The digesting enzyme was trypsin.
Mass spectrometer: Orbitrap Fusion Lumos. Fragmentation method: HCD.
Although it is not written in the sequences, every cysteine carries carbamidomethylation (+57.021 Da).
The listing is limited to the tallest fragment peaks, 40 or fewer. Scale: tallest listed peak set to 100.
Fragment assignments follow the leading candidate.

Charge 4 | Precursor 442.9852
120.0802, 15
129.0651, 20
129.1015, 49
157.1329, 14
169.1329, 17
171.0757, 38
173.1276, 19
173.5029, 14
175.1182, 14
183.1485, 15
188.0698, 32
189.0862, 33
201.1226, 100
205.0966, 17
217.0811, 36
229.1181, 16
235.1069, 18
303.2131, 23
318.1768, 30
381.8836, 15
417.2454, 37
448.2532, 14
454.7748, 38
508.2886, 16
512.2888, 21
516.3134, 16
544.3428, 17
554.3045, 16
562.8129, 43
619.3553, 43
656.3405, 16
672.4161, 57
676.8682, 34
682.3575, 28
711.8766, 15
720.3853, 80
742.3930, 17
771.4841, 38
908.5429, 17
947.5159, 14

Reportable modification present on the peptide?
Nope.

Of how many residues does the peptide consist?
15 residues.

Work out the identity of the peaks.
mz,ion
129.1015,y1-H2O
173.1276,int(LS-CO)
189.0862,a2
201.1226,int(LS)
217.0811,b2
229.1181,int(DL)
303.2131,y2
454.7748,y7²⁺
512.2888,y8²⁺
554.3045,y9-NH3²⁺
562.8129,y9²⁺
619.3553,y10²⁺
672.4161,y5
676.8682,y11²⁺
711.8766,y12-NH3²⁺
720.3853,y12²⁺
771.4841,y6
908.5429,y7

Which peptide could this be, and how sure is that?
TDLSDLTDHVQQLRK, very high, 99%

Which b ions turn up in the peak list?
b2.

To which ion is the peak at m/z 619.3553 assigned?
What appears at m/z 619.3553 is y10²⁺, namely the last 10 residues (LTDHVQQLRK), charge 2+.

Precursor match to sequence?
The calculated m/z comes out at 442.9852, for an error of +0.1 ppm.